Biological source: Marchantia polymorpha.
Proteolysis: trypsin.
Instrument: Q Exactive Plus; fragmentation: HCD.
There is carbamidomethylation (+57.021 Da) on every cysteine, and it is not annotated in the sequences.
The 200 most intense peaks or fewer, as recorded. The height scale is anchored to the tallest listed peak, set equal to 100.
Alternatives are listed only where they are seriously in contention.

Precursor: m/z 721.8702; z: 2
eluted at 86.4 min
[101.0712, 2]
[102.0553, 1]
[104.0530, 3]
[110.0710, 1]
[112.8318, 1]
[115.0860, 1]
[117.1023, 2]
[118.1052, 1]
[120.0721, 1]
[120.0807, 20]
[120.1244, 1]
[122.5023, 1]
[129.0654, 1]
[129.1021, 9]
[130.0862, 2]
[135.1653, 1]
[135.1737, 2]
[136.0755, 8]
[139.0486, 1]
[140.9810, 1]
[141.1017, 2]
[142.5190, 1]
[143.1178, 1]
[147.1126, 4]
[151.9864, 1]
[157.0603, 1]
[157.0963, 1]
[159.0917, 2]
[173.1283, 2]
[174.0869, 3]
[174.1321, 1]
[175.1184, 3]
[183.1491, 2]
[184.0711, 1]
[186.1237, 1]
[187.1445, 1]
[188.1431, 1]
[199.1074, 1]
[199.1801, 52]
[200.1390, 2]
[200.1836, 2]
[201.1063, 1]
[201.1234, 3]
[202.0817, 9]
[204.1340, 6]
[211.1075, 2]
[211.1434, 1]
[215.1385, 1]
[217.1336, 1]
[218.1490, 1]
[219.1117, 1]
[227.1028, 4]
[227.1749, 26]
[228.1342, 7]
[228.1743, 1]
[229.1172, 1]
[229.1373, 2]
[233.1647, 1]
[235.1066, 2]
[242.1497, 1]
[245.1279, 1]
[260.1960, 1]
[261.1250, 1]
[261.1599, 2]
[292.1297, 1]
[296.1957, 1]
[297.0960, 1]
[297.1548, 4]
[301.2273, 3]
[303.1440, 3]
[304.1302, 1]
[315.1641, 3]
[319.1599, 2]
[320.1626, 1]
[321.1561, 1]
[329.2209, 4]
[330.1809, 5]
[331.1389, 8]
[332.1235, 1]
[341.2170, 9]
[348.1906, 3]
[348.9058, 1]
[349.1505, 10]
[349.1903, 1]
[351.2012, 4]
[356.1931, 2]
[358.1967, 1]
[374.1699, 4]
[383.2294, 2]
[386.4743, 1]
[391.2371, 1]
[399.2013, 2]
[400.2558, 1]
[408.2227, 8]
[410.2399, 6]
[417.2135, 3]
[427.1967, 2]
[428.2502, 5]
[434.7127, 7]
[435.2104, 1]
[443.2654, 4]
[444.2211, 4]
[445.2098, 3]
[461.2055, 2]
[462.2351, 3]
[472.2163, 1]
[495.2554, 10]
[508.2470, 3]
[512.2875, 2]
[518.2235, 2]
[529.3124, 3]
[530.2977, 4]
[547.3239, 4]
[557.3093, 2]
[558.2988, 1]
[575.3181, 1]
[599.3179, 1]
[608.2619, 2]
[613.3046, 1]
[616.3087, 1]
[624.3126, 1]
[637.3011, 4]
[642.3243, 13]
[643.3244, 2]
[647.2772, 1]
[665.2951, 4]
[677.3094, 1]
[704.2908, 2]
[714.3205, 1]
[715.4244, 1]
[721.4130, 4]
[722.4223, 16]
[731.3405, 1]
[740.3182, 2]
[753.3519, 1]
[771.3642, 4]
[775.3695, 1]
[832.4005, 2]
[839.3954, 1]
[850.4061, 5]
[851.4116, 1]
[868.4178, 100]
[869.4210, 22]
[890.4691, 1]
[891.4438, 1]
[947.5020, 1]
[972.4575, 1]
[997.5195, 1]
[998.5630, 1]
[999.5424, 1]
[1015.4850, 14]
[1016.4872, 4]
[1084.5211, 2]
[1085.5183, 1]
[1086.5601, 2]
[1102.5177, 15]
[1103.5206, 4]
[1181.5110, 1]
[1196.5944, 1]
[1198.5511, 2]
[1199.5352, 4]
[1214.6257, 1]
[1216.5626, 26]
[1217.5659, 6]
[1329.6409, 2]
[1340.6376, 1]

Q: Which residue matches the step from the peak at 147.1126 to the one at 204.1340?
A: The residue matching the gap of 57.0214 is glycine (G), residue mass 57.0215.

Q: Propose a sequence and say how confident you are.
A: LLNSFPEFSGFGK
Assignment confidence: almost certain, 99%

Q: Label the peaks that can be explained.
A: 868.4178 -> y8; 199.1801 -> a2; 227.1749 -> b2; 1216.5626 -> y11; 869.4210 -> y8 isotope; 120.0807 -> immonium F; 1102.5177 -> y10; 1015.4850 -> y9; 642.3243 -> y6; 495.2554 -> y5; 349.1505 -> int(NSF); 202.0817 -> int(NS); 341.2170 -> b3; 129.1021 -> y1-18; 408.2227 -> y4; 331.1389 -> int(NSF-18); 434.7127 -> y8^2; 228.1342 -> int(LN); 1217.5659 -> y11 isotope; 410.2399 -> b4-18; 204.1340 -> y2; 850.4061 -> y8-18; 428.2502 -> b4; 665.2951 -> int(PEFSGF); 147.1126 -> y1; 227.1028 -> int(PE); 374.1699 -> int(FPE); 297.1548 -> int(LNS-18); 351.2012 -> y3; 1103.5206 -> y10 isotope; 1199.5352 -> y11-17; 547.3239 -> a5; 771.3642 -> y7; 1016.4872 -> y9 isotope; 462.2351 -> int(LNSF); 315.1641 -> int(LNS); 508.2470 -> y9^2; 174.0869 -> int(NS-28); 200.1836 -> a2 isotope; 557.3093 -> b5-18; 229.1373 -> int(LN) isotope; 461.2055 -> int(SFPE); 130.0862 -> y1-17; 643.3244 -> y6 isotope; 235.1066 -> int(SF); 1329.6409 -> y12; 518.2235 -> int(PEFSG); 1198.5511 -> y11-18; 200.1390 -> int(LN-28); 184.0711 -> int(NS-18); 851.4116 -> y8-18 isotope; 435.2104 -> y8^2 isotope; 575.3181 -> b5; 186.1237 -> y2-18; 292.1297 -> int(FSG); 753.3519 -> y7-18; 217.1336 -> int(FP-28); 400.2558 -> a4; 102.0553 -> immonium E; 199.1074 -> int(PE-28); 245.1279 -> int(FP); 624.3126 -> y6-18

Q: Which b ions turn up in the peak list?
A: b2, b3, b4 and b5.

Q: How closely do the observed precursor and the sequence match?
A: +1.2 ppm, based on a calculated m/z of 721.8694.